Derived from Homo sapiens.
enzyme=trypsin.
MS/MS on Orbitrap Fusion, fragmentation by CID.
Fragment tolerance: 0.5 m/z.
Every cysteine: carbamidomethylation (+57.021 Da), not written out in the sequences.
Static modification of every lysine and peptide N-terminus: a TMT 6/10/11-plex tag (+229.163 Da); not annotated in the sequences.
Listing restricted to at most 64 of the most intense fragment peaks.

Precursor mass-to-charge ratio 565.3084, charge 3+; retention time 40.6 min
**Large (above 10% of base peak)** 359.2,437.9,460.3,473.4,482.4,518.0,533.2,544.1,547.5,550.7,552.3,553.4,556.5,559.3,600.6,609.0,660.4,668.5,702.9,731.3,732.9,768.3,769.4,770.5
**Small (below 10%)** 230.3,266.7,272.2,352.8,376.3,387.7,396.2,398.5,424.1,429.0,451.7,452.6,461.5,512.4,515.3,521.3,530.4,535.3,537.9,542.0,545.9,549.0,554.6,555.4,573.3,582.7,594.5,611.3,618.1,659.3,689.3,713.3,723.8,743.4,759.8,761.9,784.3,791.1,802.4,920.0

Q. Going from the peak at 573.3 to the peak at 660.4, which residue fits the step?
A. The gap amounts to 87.1; the matching residue is serine (S) at residue mass 87.0.

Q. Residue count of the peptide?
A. It has 14 residues.

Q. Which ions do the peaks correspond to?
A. 272.2 -> y2; 359.2 -> y3; 460.3 -> y4; 461.5 -> y4+i; 473.4 -> b7-H2O^2; 482.4 -> b7^2; 518.0 -> b8^2; 552.3 -> b9-H2O^2; 573.3 -> y5; 609.0 -> b10-H2O^2; 618.1 -> b10^2; 660.4 -> y6; 668.5 -> b11^2; 702.9 -> b12-H2O^2; 731.3 -> y7; 802.4 -> y8

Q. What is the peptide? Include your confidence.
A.
1. AFQQSTAASLTSPR (prob. 99%)

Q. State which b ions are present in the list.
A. b7, b8, b10 and b11.